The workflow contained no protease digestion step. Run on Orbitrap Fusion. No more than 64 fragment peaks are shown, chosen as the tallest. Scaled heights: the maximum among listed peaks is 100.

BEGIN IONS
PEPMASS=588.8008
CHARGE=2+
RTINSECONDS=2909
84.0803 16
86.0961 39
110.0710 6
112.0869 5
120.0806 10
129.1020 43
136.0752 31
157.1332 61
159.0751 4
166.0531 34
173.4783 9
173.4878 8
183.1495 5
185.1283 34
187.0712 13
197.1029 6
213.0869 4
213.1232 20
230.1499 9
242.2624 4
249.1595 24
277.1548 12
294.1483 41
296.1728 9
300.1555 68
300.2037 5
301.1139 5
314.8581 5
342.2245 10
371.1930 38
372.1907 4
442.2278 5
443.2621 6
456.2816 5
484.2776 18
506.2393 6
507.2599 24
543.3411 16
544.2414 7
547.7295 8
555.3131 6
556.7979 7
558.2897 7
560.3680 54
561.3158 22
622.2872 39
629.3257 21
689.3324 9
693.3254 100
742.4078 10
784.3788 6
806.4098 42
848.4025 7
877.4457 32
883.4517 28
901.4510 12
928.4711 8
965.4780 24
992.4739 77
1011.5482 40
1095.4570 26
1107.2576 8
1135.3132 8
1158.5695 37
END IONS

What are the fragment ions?
| m/z | ion |
|---|---|
| 84.08 | immonium K-NH3 |
| 86.10 | immonium L/I |
| 157.13 | a2 |
| 159.08 | int(DA-CO) |
| 166.05 | y1 |
| 185.13 | b2 |
| 187.07 | int(DA) |
| 230.15 | y2-CH4SO |
| 294.15 | y2 |
| 300.16 | b3 |
| 301.11 | int(ADGG) |
| 371.19 | b4 |
| 443.26 | y5-CH4SO |
| 456.28 | a5 |
| 484.28 | b5 |
| 507.26 | y5 |
| 555.31 | b6 |
| 556.80 | p-CH4SO++ |
| 558.29 | y6-CH4SO |
| 622.29 | y6 |
| 629.33 | y7-CH4SO |
| 693.33 | y7 |
| 742.41 | y8-CH4SO |
| 784.38 | b9 |
| 806.41 | y8 |
| 877.45 | y9 |
| 883.45 | b10 |
| 928.47 | y10-CH4SO |
| 992.47 | y10 |
| 1011.55 | b11 |

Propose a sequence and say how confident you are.
ALDALADGGVKM[+15.9949]
Confidence: confident

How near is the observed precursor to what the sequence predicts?
m/z calculated: 588.8001. Resulting error: +1.2 ppm.

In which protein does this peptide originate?
Pyrroline-5-carboxylate reductase 1, mitochondrial (PYCR1, P32322), residues 184 to 195 (shared; other genes: 1).

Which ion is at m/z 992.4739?
At m/z 992.4739: y10, corresponding to the last 10 residues (DALADGGVKM), charge 1+.